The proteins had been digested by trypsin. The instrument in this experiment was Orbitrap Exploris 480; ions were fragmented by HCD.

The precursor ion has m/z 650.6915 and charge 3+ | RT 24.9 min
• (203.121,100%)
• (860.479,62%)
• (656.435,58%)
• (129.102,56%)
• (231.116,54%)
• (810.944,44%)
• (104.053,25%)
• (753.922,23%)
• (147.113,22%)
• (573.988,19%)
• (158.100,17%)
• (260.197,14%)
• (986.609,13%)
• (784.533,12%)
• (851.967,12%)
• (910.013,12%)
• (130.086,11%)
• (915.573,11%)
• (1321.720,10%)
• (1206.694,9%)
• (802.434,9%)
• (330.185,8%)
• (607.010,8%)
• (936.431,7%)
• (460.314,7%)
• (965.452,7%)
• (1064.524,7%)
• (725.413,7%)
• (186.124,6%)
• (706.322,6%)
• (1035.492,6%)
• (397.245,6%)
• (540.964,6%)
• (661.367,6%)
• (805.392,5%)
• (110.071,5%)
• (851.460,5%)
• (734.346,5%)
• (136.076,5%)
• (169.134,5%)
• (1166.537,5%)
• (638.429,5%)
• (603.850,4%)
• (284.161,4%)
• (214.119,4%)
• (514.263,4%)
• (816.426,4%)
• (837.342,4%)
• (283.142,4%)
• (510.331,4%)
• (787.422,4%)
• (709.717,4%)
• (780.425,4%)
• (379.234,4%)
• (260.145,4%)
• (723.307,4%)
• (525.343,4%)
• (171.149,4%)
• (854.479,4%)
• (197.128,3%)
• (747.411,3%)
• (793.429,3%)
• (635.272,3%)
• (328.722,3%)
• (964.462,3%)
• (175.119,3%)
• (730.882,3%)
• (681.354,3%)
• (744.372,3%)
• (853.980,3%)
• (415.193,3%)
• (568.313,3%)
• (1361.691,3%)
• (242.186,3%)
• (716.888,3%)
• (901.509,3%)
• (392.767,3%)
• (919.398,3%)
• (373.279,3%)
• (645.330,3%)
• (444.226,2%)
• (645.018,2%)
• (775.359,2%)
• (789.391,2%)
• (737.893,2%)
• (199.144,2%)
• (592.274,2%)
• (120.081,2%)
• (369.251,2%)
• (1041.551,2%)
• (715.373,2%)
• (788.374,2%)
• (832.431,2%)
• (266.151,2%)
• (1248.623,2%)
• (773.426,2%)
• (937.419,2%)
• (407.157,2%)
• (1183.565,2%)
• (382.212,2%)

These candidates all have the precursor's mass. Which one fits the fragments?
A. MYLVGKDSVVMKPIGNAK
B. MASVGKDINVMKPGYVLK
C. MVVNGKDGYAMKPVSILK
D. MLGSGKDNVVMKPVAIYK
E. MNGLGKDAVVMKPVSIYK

C.

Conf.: 0.99
Assignments:
147.113  y1
260.197  y2
373.279  y3
460.314  y4
656.435  y6
328.722  y6(2+)
784.533  y7
392.767  y7(2+)
915.573  y8
986.609  y9
1206.694  y11
603.850  y11(2+)
1321.720  y12
661.367  y12(2+)
725.413  y13(2+)
753.922  y14(2+)
810.944  y15(2+)
540.964  y15(3+)
860.479  y16(2+)
573.988  y16(3+)
910.013  y17(2+)
607.010  y17(3+)
231.116  b2
330.185  b3
444.226  b4
744.372  b7
964.462  b9
1035.492  b10
1166.537  b11
789.391  b15(2+)
129.102  y1-18
130.086  y1-17
242.186  y2-18
638.429  y6-18
802.434  y15-17(2+)
851.967  y16-17(2+)
203.121  a2
645.018  precursor-17(3+)
169.134  int PV-28
171.149  int VV-28
186.124  int GK
197.128  int PV
199.144  int VV
214.119  int VN
260.145  int MK
266.151  int PVS-18
284.161  int PVS
397.245  int PVSI
407.157  int DGYA
415.193  int NGKD
510.331  int PVSIL
104.053  imm(M)
136.076  imm(Y)